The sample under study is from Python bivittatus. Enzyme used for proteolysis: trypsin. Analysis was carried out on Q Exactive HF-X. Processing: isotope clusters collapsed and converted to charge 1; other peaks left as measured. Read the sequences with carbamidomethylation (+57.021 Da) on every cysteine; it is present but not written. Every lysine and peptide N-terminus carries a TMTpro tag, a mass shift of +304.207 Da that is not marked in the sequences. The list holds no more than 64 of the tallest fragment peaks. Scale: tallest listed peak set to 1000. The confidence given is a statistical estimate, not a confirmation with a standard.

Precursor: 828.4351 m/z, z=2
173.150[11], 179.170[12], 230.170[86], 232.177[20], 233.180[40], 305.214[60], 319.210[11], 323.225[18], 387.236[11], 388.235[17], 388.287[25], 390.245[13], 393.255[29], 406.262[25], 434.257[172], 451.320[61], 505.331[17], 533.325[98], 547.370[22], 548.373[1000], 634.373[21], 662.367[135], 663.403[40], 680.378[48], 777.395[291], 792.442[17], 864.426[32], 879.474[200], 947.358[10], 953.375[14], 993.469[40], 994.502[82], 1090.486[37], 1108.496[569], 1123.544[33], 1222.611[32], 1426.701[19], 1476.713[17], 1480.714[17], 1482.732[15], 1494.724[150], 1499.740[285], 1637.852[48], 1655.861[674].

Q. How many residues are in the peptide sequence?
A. 9 residues.

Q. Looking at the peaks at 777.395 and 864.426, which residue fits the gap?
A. The step is 87.031; serine (S) has residue mass 87.032 and matches it.

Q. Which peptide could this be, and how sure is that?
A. EVEN[Deamidated]SEDPK, 0.99

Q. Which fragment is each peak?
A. 451.320 y1, 548.373 y2, 663.403 y3, 792.442 y4, 879.474 y5, 994.502 y6, 1123.544 y7, 1222.611 y8, 434.257 b1, 533.325 b2, 662.367 b3, 777.395 b4, 864.426 b5, 993.469 b6, 1108.496 b7, 1090.486 b7-18, 406.262 a1, 505.331 a2, 634.373 a3, 1655.861 prec, 305.214 cleaved tag

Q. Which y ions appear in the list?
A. y1, y2, y3, y4, y5, y6, y7 and y8.

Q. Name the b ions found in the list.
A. b1, b2, b3, b4, b5, b6 and b7.